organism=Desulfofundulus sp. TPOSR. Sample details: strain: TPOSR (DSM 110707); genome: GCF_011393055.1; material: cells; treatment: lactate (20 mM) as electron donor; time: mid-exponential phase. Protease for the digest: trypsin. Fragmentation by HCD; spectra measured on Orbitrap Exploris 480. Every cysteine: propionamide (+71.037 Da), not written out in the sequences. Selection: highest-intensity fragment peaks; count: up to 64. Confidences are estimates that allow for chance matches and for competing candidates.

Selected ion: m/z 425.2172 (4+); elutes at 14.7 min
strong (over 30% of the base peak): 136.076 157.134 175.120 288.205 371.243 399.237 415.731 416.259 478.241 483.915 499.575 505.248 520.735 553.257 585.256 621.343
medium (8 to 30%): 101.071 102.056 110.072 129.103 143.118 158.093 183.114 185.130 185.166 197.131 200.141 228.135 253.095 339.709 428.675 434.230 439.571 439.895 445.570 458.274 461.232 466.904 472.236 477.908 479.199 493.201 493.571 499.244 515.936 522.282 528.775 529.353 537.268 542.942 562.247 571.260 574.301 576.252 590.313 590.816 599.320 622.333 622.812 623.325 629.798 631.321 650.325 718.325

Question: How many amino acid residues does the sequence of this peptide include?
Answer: 14 residues.

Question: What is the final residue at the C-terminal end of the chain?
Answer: Arginine, written R.

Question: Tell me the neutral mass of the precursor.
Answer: By the relation M = (m/z − 1.00728) × 4, M is 1696.840 Da.

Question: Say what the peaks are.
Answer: {"175.120": "y1 +R", "288.205": "y2 +I", "529.353": "y4 +LQ", "574.301": "y9++", "631.321": "y10++ +N", "466.904": "y11+++ +H", "505.248": "y12+++ +D", "542.942": "y13+++ +I", "185.130": "b2 +AI", "520.735": "b9++", "585.256": "b10++ +E", "158.093": "y1-NH3", "399.237": "y3-NH3", "599.320": "y10-CH4SO++", "622.812": "y10-NH3++", "576.252": "b10-H2O++", "157.134": "a2", "253.095": "internal DH", "101.071": "imm(Q)", "102.056": "imm(E)", "110.072": "imm(H)"}

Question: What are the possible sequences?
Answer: AIDHNM[Oxidation]RGEELQIR
Est. probability: 99%

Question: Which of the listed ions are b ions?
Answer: b2, b9 and b10.

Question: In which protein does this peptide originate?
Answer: 4Fe-4S dicluster domain-containing protein (SAMN02745219_03545, A0A1M6MWH4, Desulfofundulus thermosubterraneus), residues 172 to 185.